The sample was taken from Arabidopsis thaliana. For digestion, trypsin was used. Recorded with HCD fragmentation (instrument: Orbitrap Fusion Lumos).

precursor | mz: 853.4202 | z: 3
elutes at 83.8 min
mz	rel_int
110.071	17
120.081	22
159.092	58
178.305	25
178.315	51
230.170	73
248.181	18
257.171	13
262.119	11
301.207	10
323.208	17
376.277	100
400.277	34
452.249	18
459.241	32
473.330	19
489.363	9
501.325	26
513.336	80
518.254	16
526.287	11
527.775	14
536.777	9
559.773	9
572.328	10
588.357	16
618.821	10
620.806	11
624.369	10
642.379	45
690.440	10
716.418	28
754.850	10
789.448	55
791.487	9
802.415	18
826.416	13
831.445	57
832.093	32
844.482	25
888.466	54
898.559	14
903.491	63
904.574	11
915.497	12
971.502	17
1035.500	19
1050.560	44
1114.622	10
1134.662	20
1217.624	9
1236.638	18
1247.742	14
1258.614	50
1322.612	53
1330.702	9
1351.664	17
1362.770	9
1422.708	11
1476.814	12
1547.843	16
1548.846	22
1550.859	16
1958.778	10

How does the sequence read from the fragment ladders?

The precursor at m/z 853.4202 with charge 3+ has a neutral mass of 2557.239 Da.

y ladder, starting at 19.018 for water plus a proton, read from the C-terminus:
y1 376.277: +357.259 = K(+229.16)
y2 513.336: +137.059 = H
y3 642.379: +129.043 = E
y4 789.448: +147.069 = F
y5 903.491: +114.043 = N
y6 1050.560: +147.069 = F
y7 1236.638: +186.078 = W
y8 1351.664: +115.026 = D
y9 1422.708: +71.044 = A
Whole peptide (MH+) minus the last y ion: 1135.54 = a gap, left open

b ions read from the N-terminal end; the starting point is a proton (1.007):
b1 301.207: +300.200 = A with the terminal +229.16
b2 400.277: +99.070 = V
b3 501.325: +101.048 = T
b4 588.357: +87.032 = S
b5 716.418: +128.061 = Q
b6 831.445: +115.027 = D
b7 888.466: +57.021 = G
b8 1035.500: +147.034 = M(+15.99)
b 1322.612: +287.112 = perhaps T + W (order unknown)

Across the two ladders, b 1035.500 to the complement of y 1422.708: 101.05 = T

The peptide matched here is (tmt)-AVTSQDGM(ox)TADWFNFEHK(tmt); its mass is calculated as 2557.231 Da.

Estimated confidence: 99%
What each peak is:
imm(H)	110.071
imm(F)	120.081
imm(W)	159.092
intact tag	230.170
y2(2+)	257.171
internal FN	262.119
b1	301.207
y1	376.277
b2	400.277
y5(2+)	452.249
a3	473.330
b3	501.325
y2	513.336
b4	588.357
y7(2+)	618.821
y3-H2O	624.369
y3	642.379
b5	716.418
y4	789.448
b6	831.445
b7	888.466
y5	903.491
b8-CH4SO	971.502
b8	1035.500
y6	1050.560
y7	1236.638
b11-CH4SO	1258.614
b11	1322.612
y8	1351.664
y9	1422.708